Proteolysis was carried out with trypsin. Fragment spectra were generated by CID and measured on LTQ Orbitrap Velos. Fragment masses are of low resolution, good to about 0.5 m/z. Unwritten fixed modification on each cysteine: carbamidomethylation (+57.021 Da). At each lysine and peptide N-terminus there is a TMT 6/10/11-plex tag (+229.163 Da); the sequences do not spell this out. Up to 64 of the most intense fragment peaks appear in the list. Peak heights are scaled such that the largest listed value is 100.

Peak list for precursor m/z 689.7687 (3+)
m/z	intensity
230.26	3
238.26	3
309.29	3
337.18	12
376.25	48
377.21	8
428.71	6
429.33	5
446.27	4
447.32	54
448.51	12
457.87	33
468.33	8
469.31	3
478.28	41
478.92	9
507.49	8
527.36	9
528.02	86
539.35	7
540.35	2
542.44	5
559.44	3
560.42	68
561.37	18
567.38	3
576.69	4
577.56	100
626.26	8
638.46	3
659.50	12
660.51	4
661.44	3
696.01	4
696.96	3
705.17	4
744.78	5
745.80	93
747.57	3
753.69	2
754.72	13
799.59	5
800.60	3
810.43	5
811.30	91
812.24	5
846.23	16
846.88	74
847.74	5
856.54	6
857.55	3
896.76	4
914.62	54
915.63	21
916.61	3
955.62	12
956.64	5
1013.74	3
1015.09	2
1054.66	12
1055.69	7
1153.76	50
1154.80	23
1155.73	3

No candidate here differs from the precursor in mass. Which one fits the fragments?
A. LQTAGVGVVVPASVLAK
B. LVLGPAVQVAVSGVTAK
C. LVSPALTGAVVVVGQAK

A

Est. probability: 0.99
Assigned peaks: 376.25 is y1, 377.21 is y1 M+1, 429.33 is y2-18, 447.32 is y2, 448.51 is y2 M+1, 457.87 is y7^2, 478.28 is b8^2, 507.49 is y8^2, 528.02 is b9^2, 542.44 is y3-18, 560.42 is y3, 561.37 is y3 M+1, 577.56 is b10^2, 659.50 is y4, 660.51 is y4 M+1, 696.01 is b13-18^2, 745.80 is b14-18^2, 754.72 is b14^2, 811.30 is b15^2, 846.88 is b16^2, 856.54 is b7, 857.55 is b7 M+1, 914.62 is y7, 915.63 is y7 M+1, 955.62 is b8, 956.64 is b8 M+1, 1013.74 is y8, 1054.66 is b9, 1055.69 is b9 M+1, 1153.76 is b10, 1154.80 is b10 M+1